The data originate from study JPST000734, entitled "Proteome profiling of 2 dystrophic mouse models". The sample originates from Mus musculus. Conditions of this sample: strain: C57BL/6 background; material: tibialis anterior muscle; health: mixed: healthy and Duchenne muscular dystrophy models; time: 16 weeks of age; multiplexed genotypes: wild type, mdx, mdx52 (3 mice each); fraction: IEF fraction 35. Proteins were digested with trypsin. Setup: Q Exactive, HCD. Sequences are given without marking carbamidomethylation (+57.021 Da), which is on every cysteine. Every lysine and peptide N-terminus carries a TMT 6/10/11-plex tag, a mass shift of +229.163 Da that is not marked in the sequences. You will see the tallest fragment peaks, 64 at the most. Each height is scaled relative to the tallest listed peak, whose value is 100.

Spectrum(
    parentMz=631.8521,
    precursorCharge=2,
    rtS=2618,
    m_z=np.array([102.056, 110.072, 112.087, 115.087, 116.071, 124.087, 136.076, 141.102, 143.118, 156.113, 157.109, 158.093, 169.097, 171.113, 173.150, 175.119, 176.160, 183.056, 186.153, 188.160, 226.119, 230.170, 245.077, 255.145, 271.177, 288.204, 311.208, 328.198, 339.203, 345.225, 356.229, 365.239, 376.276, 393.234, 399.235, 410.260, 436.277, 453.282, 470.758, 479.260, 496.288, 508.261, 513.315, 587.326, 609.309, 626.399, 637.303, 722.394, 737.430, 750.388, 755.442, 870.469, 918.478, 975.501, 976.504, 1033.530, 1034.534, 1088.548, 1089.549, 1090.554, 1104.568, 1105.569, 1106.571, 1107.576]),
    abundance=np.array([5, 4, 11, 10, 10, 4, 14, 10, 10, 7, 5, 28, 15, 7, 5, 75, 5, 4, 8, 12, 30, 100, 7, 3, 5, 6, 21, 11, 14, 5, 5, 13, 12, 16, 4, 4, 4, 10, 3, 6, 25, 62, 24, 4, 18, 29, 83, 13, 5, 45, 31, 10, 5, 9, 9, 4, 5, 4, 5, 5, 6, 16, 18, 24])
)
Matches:
- YDEIPAGLR | 0.99
Formula: C54[13C]4H92N13[15N]O17 | Protein: Elongation factor G, mitochondrial (Gfm1, Q8K0D5) | Species: Mus musculus | Measured neutral mass: 1261.690 Da
Peak identities: imm. E at 102.06 | imm. R-NH3 at 112.09 | imm. Y at 136.08 | int PA-CO at 141.10 | int GL-CO at 143.12 | y1-H2O at 157.11 | y1-NH3 at 158.09 | int PA at 169.10 | int GL at 171.11 | y1 at 175.12 | int PAG at 226.12 | tag ion at 230.17 | int DE at 245.08 | y2-NH3 at 271.18 | y2 at 288.20 | y3-NH3 at 328.20 | int IPAG at 339.20 | y3 at 345.23 | a1 at 365.24 | b1 at 393.23 | y4-NH3 at 399.24 | y5-NH3 at 496.29 | b2 at 508.26 | y5 at 513.32 | a3 at 609.31 | y6 at 626.40 | b3 at 637.30 | a4 at 722.39 | y7-H2O at 737.43 | b4 at 750.39 | y7 at 755.44 | y8 at 870.47 | b6 at 918.48 | b7 at 975.50 | b7 isotope at 976.50